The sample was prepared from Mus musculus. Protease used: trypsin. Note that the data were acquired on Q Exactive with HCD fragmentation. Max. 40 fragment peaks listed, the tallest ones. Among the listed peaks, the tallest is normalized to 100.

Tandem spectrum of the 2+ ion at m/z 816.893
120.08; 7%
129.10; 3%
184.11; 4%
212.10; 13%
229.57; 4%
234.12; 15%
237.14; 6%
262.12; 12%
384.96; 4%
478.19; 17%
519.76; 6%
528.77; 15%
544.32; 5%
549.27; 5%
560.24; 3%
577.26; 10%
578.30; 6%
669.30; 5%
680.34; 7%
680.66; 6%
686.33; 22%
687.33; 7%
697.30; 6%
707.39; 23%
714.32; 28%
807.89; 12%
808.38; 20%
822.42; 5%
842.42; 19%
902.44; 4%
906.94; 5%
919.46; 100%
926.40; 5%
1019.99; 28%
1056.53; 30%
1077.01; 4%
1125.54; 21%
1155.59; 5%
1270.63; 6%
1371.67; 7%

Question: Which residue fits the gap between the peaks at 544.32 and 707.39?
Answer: The gap amounts to 163.07; the matching residue is tyrosine (Y) at residue mass 163.06.

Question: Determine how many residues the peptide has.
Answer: 14 residues long.

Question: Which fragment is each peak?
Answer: 120.08 imm. F, 234.12 a2, 237.14 int(VH), 262.12 b2, 478.19 b4, 519.76 y9-H2O++, 528.77 y9++, 544.32 y5, 549.27 a5, 560.24 b5-NH3, 577.26 b5, 578.30 y10++, 686.33 y12++, 697.30 b6-NH3, 707.39 y6, 714.32 b6, 807.89 precursor-H2O++, 808.38 precursor-NH3++, 822.42 y7, 902.44 y8-NH3, 919.46 y8, 926.40 b8, 1056.53 y9, 1155.59 y10, 1270.63 y11, 1371.67 y12

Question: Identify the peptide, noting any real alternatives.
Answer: NFTDVHPDYGARIQ (0.99)

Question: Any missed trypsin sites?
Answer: 1, C-terminal to R12.

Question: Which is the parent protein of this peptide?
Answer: Catalase (Cat, P24270), residues 481 to 494.

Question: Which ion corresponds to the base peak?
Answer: That's y8 at m/z 919.46, in other words the last 8 residues (PDYGARIQ), charge 1+.